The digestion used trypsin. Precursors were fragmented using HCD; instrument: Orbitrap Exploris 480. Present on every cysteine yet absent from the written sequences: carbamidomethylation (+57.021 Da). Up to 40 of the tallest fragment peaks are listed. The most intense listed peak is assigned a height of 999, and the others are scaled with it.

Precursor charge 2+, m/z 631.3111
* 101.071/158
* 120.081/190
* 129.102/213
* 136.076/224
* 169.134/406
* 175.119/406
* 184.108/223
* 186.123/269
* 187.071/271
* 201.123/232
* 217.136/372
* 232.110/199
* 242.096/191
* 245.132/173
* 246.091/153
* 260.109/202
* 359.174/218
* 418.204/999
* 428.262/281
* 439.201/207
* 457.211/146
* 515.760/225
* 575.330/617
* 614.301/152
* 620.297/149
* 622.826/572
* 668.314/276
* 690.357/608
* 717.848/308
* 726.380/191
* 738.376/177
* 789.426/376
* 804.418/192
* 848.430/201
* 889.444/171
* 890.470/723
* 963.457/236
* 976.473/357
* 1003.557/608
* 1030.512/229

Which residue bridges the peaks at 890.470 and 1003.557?
Peak-to-peak difference 113.087; matches leucine or isoleucine (L/I), residue mass 113.084.

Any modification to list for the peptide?
Yes, modified as follows: cyclisation to pyroglutamate on the N-terminus and oxidation on M2.

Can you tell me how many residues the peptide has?
Number of residues: 11.

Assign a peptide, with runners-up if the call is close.
- [-17.0265]-QM[+15.9949]LTVDFPVGR (fairly high, 90%)

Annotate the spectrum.
175.119 is y1 | 428.262 is y4 | 575.330 is y5 | 690.357 is y6 | 789.426 is y7 | 890.470 is y8 | 1003.557 is y9 | 101.071 is Q immonium | 120.081 is F immonium

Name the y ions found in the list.
y1, y4, y5, y6, y7, y8 and y9.

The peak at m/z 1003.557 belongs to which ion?
The ion at m/z 1003.557 is y9, corresponding to the last 9 residues (LTVDFPVGR), charge 1+.

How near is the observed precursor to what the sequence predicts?
Taking 631.3159 as the calculated m/z, the error equals -7.6 ppm.

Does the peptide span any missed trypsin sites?
None present.